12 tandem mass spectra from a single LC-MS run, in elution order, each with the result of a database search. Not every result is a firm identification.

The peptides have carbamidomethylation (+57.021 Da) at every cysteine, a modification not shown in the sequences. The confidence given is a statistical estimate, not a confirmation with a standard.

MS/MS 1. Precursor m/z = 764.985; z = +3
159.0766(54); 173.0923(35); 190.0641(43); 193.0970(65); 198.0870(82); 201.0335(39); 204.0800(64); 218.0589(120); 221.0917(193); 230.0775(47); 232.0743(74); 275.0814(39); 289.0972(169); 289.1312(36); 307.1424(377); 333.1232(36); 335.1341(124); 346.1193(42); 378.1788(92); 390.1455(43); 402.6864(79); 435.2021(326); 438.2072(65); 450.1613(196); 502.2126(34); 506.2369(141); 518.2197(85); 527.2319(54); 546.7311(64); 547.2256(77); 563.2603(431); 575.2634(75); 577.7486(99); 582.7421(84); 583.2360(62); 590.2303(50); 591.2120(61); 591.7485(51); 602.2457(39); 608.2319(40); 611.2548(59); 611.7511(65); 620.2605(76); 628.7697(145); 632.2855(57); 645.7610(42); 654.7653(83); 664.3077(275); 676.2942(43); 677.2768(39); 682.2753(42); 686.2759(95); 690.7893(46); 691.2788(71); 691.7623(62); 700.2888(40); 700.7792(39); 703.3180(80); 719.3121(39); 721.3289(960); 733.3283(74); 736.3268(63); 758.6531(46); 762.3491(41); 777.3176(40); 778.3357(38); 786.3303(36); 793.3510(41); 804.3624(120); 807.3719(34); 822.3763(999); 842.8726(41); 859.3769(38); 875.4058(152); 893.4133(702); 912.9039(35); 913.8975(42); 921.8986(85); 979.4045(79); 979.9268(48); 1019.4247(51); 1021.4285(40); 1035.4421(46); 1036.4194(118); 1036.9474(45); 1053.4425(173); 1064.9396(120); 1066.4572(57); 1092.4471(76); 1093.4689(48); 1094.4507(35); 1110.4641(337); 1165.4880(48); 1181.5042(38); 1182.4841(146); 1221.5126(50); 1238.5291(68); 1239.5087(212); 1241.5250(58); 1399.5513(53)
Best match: YGNDGTKGTCGAGCATGTGAGACK via the M+1 peak
Estimated confidence: 90%
Monoisotopic mass: 2290.9365 Da | Share of listed intensity explained: 81% | Precursor neutral mass: 2291.933 Da (M+1 peak) | Order taken from the database: G5-T6, T9-C10, C23-K24
Annotation:
- y2, 307.1424
- y3, 378.1788
- y4, 435.2021
- y5, 506.2369
- y6, 563.2603
- y7, 664.3077
- y8, 721.3289
- y9, 822.3763
- y10, 893.4133
- y11, 1053.4425
- y11^2, 527.2319
- y12, 1110.4641
- y13, 1181.5042
- y14, 1238.5291
- y18^2, 842.8726
- y20^2, 921.8986
- y21^2, 979.4045
- y22^2, 1036.4194
- y23^2, 1064.9396
- b2, 221.0917
- b3, 335.1341
- b4, 450.1613
- b6, 608.2319
- b7, 736.3268
- b8, 793.3510
- b12, 1182.4841
- b12^2, 591.7485
- b13, 1239.5087
- b13^2, 620.2605
- b14, 1399.5513
- y2-H2O, 289.1312
- y8-H2O, 703.3180
- y9-H2O, 804.3624
- y9-H2O^2, 402.6864
- y10-H2O, 875.4058
- y10-H2O^2, 438.2072
- y11-H2O, 1035.4421
- y11-H2O^2, 518.2197
- y12-H2O, 1092.4471
- y12-H2O^2, 546.7311
- y20-H2O^2, 912.9039
- b6-NH3, 591.2120
- b11-H2O^2, 547.2256
- b12-H2O^2, 582.7421
- b12-NH3^2, 583.2360
- b13-H2O^2, 611.2548
- b13-NH3^2, 611.7511
- b14-NH3^2, 691.7623
- b16-H2O^2, 777.3176
- a2, 193.0970
- parent-H2O^3, 758.6531
- int. GT, 159.0766
- int. AT, 173.0923
- int. CG-CO, 190.0641
- int. CA-CO, 204.0800
- int. CG, 218.0589
- int. ND, 230.0775
- int. CA, 232.0743
- int. CGA, 289.0972
- int. CAT, 333.1232
- int. CGAG, 346.1193
- int. TCGA, 390.1455

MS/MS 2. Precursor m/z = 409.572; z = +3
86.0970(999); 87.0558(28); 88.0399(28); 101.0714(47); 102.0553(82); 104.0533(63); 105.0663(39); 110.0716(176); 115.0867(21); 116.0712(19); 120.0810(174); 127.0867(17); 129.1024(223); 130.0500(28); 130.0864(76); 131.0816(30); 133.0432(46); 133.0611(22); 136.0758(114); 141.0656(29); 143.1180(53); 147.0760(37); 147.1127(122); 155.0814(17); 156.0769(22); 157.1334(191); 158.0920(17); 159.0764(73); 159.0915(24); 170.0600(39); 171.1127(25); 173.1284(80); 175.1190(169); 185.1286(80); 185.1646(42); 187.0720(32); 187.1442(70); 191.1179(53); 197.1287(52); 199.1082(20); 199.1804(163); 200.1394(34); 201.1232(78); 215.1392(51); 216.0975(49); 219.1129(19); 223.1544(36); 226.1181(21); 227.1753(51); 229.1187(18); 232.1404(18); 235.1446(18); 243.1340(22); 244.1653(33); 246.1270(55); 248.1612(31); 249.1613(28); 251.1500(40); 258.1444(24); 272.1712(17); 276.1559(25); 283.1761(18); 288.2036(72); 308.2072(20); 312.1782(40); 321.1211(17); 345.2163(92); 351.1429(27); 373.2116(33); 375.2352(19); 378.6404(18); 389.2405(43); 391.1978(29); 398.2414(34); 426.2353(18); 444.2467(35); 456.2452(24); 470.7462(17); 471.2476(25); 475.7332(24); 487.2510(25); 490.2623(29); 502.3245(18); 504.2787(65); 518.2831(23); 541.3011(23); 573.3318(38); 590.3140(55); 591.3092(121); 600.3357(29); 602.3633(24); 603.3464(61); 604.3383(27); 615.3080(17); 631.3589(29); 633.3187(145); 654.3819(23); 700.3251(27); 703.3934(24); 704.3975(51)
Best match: KTVDPLVEPTK
Estimated confidence: 65%
Other contenders: something else (35%)
Precursor neutral mass: 1225.694 Da
Annotation:
- y1, 147.1127
- y2, 248.1612
- y3, 345.2163
- y5, 573.3318
- b4, 444.2467
- b5, 541.3011
- b6, 654.3819
- y1-H2O, 129.1024
- y1-NH3, 130.0864
- y2-NH3^2, 116.0712
- y4-H2O, 456.2452
- y4-NH3^2, 229.1187
- b4-H2O, 426.2353
- immonium L/I, 86.0970
- immonium D, 88.0399
- immonium E, 102.0553

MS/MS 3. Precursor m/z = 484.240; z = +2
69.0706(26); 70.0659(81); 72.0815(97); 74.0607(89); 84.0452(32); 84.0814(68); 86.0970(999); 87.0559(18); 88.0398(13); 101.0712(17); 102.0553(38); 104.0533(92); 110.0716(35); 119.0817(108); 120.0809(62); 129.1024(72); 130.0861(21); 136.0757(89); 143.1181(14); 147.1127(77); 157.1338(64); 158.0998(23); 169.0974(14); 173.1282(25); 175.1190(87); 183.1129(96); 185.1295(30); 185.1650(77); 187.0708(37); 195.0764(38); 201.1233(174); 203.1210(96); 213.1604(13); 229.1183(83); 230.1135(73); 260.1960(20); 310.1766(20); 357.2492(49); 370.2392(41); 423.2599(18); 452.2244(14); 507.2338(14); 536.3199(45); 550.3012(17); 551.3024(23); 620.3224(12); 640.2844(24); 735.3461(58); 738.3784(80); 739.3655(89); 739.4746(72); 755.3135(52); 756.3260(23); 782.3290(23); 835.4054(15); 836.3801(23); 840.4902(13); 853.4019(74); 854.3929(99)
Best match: LDGGSDYLK
Estimated confidence: 75%
Other contenders: something else (25%)
Precursor neutral mass: 966.465 Da
Annotation:
- y1, 147.1127
- y2, 260.1960
- y3, 423.2599
- y7, 739.3655
- y8, 854.3929
- b2, 229.1183
- y1-H2O, 129.1024
- y1-NH3, 130.0861
- y8-H2O, 836.3801
- a2, 201.1233
- immonium K-NH3, 84.0814
- immonium L/I, 86.0970
- immonium D, 88.0398
- immonium Y, 136.0757

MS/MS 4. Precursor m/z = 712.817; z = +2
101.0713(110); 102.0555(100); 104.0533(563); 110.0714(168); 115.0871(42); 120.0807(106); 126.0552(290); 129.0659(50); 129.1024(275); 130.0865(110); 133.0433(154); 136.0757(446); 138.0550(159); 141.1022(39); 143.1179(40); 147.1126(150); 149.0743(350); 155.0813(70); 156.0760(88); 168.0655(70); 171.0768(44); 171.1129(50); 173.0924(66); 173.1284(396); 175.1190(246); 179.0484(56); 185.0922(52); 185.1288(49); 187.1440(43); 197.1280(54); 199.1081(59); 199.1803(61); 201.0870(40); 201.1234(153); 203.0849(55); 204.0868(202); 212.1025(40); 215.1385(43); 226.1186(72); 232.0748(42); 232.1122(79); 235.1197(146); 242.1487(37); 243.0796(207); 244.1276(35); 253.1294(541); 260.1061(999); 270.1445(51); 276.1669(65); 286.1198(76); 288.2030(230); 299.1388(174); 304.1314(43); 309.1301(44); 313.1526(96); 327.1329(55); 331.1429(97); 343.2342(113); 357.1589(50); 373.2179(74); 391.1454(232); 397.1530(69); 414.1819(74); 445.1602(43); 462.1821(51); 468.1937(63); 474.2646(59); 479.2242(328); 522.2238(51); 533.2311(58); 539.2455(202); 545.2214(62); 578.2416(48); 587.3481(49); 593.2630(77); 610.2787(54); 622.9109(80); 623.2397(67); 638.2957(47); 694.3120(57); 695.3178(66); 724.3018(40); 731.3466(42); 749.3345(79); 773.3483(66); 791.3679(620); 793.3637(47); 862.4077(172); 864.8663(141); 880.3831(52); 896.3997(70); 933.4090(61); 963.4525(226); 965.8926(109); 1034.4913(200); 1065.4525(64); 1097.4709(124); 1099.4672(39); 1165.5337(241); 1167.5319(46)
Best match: none found
Precursor neutral mass: 1423.619 Da

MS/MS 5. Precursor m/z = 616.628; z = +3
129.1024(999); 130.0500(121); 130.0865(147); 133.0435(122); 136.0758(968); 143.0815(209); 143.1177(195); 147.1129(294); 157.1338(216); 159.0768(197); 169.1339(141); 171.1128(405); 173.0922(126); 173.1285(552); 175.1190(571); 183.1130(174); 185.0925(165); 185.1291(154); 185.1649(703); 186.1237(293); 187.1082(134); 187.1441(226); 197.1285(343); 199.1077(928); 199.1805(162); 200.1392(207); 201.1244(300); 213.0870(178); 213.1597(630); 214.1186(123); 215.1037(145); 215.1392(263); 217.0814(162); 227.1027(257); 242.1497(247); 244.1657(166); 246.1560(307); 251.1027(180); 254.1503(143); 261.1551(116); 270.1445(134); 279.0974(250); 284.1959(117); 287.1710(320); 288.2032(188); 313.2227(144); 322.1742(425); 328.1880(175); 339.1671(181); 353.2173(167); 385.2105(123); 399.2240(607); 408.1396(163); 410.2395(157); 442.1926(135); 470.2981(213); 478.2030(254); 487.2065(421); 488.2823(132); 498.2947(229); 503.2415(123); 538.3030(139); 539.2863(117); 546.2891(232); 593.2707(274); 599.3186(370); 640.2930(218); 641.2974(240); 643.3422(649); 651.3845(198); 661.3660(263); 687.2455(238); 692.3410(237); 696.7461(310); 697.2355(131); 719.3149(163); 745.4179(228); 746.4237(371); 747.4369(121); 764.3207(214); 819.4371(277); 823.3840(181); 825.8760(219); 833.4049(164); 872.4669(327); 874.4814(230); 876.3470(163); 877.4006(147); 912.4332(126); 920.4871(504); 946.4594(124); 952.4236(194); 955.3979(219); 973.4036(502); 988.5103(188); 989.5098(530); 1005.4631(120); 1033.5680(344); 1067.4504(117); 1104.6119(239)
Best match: unknown
Precursor neutral mass: 1846.862 Da

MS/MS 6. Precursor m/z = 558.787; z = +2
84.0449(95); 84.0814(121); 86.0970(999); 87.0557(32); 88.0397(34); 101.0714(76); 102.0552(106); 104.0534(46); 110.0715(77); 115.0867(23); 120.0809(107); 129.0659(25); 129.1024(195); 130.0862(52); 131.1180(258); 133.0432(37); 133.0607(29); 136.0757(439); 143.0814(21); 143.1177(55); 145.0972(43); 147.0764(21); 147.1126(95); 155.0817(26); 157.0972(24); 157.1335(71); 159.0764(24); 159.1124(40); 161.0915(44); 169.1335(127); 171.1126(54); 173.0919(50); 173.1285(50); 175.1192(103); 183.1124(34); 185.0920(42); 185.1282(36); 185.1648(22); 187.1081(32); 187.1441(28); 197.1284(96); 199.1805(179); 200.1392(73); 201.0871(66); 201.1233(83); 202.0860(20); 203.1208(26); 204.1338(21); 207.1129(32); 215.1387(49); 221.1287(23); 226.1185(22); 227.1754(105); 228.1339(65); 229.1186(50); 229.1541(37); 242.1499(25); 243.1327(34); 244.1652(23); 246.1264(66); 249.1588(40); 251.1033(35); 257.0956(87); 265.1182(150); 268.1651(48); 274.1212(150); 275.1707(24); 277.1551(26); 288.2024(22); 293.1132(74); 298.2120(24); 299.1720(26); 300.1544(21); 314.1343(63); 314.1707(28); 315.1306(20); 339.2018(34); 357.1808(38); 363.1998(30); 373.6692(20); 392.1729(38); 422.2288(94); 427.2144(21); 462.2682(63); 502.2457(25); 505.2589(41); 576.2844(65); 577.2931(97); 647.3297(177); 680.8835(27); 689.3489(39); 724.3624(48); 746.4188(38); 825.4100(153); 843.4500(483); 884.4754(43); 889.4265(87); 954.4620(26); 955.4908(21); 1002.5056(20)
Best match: LCPVAAIGCR
Estimated confidence: 95%
Monoisotopic mass: 1115.5580 Da | Share of listed intensity explained: 32% | Precursor neutral mass: 1115.559 Da | Order taken from the database: P3-V4, G8-C9
Annotation:
- y1, 175.1192
- y3, 392.1729
- y4, 505.2589
- y5, 576.2844
- y6, 647.3297
- y8, 843.4500
- y8^2, 422.2288
- y9^2, 502.2457
- b2, 274.1212
- a2, 246.1264
- int. VAA, 242.1499
- int. PVA, 268.1651
- int. PVAA, 339.2018
- immonium L/I, 86.0970
- immonium C(cam), 133.0432

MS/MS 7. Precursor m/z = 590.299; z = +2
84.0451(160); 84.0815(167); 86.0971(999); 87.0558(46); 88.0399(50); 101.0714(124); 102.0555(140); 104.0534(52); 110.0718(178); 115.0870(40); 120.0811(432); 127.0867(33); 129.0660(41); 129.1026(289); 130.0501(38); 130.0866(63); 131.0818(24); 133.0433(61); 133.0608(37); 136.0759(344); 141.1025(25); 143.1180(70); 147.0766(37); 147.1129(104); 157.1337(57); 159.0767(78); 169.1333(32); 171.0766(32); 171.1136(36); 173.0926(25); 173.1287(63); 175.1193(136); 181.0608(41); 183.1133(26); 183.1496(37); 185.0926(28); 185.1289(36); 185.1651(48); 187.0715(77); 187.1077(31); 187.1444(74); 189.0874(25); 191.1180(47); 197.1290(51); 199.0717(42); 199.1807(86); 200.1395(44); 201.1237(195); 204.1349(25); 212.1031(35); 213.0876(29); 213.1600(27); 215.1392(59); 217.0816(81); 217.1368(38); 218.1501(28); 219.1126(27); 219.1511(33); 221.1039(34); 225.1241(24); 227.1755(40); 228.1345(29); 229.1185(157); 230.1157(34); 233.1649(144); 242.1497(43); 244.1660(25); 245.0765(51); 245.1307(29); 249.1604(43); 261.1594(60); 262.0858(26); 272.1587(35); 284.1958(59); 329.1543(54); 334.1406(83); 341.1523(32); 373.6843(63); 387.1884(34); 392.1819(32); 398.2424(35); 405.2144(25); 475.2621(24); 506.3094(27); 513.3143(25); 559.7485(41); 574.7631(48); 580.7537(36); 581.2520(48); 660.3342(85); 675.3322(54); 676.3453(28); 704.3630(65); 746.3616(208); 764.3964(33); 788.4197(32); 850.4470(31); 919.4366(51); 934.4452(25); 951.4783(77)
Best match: VEYLDVNEAK
Estimated confidence: 70%
Other contenders: something else (30%)
Precursor neutral mass: 1178.583 Da
Annotation:
- y1, 147.1129
- y2, 218.1501
- y6, 675.3322
- y7, 788.4197
- y8, 951.4783
- b2, 229.1185
- b3, 392.1819
- y1-H2O, 129.1026
- y1-NH3, 130.0866
- y2-H2O, 200.1395
- y8-NH3, 934.4452
- a2, 201.1237
- immonium E-H2O, 84.0451
- immonium K-NH3, 84.0815
- immonium L/I, 86.0971
- immonium N, 87.0558
- immonium D, 88.0399
- immonium E, 102.0555
- immonium Y, 136.0759

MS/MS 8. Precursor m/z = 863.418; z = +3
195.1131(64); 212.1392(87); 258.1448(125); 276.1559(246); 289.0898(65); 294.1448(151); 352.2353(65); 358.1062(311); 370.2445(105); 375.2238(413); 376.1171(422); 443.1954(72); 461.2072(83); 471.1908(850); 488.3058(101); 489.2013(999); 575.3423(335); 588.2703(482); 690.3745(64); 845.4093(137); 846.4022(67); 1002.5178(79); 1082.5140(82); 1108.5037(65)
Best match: not identified
Precursor neutral mass: 2587.232 Da

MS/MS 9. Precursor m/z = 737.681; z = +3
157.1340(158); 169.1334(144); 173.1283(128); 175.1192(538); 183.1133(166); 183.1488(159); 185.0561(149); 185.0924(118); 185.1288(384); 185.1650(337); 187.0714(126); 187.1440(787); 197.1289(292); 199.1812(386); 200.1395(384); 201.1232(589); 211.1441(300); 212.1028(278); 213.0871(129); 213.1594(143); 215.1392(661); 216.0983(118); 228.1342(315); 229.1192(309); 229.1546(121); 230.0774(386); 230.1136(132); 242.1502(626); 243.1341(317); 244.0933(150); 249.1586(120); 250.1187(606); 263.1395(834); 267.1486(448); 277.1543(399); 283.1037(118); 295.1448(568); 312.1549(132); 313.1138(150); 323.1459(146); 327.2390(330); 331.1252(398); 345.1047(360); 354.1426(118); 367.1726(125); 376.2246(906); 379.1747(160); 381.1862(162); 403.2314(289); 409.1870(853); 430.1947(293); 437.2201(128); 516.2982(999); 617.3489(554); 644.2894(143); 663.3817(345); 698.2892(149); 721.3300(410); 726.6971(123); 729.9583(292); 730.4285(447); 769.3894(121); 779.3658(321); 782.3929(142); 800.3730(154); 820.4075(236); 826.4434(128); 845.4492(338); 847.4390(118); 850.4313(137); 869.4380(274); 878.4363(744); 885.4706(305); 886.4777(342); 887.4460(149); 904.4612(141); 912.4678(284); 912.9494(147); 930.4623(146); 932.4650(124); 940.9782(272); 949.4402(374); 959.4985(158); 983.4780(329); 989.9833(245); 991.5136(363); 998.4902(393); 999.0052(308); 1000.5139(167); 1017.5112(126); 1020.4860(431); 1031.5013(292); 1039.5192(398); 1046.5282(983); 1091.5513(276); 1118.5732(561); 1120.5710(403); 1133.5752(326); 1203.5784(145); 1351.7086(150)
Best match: DSQVFSGEDTVSNDLTPLMR
Estimated confidence: 90%
Monoisotopic mass: 2210.0161 Da | Share of listed intensity explained: 16% | Precursor neutral mass: 2210.021 Da | Order taken from the database: D1-Q3, F5-V11, P17-M19
Annotation:
- y1, 175.1192
- y4, 516.2982
- y5, 617.3489
- y6, 730.4285
- y7, 845.4492
- y8, 959.4985
- y9, 1046.5282
- b3, 331.1252
- b4, 430.1947
- b2-H2O, 185.0561
- b3-H2O, 313.1138

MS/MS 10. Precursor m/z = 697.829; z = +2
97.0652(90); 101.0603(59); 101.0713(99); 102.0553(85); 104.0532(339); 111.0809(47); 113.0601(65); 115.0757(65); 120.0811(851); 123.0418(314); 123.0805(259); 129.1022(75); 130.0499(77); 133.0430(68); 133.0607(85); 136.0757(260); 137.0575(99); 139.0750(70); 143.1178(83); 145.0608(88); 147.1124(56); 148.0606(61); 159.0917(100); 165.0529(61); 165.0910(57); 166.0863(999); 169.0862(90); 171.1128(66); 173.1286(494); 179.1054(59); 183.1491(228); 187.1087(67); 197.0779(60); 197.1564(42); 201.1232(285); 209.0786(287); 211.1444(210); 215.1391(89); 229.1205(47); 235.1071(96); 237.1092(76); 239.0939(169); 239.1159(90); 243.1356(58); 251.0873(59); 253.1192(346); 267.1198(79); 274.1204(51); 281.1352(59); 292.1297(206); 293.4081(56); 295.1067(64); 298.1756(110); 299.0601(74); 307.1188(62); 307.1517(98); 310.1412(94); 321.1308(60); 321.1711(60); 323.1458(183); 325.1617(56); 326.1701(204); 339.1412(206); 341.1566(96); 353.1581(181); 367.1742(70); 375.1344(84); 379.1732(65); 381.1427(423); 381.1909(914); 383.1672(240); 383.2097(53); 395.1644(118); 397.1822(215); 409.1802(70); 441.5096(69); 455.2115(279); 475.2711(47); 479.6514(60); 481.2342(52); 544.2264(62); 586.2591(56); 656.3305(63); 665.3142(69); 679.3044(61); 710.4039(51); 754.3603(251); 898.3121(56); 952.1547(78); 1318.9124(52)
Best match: unassigned
Precursor neutral mass: 1393.643 Da

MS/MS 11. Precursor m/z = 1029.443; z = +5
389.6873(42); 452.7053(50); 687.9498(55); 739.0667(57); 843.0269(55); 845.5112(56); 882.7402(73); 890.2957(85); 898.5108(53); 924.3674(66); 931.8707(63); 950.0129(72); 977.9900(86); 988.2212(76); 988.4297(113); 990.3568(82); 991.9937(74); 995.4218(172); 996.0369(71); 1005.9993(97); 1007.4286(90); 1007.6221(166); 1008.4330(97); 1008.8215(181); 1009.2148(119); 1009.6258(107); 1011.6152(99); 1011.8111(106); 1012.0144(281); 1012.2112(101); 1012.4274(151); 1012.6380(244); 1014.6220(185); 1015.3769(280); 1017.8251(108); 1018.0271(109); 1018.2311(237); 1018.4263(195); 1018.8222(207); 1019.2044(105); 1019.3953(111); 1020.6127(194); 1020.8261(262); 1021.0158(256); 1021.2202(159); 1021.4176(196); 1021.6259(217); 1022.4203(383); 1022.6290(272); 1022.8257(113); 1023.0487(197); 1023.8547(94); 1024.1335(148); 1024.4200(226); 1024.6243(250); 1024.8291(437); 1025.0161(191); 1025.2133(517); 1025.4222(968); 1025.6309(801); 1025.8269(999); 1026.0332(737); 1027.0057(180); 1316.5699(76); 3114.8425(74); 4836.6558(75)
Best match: no peptide assigned
Precursor neutral mass: 5142.179 Da

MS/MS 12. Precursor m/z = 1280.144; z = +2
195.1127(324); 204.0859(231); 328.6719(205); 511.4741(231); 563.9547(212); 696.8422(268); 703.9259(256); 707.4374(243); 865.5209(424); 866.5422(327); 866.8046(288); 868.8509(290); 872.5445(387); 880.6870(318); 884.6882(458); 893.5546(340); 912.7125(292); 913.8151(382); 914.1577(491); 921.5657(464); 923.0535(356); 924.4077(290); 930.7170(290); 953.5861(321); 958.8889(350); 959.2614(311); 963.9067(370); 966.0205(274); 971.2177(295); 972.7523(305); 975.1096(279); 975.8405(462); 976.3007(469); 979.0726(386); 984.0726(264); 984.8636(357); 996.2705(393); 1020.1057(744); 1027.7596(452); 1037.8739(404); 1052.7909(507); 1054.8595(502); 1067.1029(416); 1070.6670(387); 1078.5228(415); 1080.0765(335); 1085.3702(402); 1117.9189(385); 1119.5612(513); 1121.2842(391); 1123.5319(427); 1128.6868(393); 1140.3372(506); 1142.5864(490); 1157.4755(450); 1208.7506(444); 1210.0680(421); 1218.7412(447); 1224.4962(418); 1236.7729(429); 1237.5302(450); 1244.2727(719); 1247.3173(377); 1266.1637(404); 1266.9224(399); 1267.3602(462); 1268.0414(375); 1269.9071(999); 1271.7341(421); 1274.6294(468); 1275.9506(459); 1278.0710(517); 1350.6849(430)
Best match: unknown
Precursor neutral mass: 2558.273 Da

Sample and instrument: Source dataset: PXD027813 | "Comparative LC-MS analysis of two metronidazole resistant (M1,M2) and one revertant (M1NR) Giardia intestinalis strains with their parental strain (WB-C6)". The sample derives from Giardia lamblia ATCC 50803. Sample conditions: material: trophozoite cells; medium: TYI-S-33; strain: WB-C6; genotype: parental, metronidazole sensitive. Protease used: trypsin. Note that the data were acquired on Q Exactive Plus with HCD fragmentation.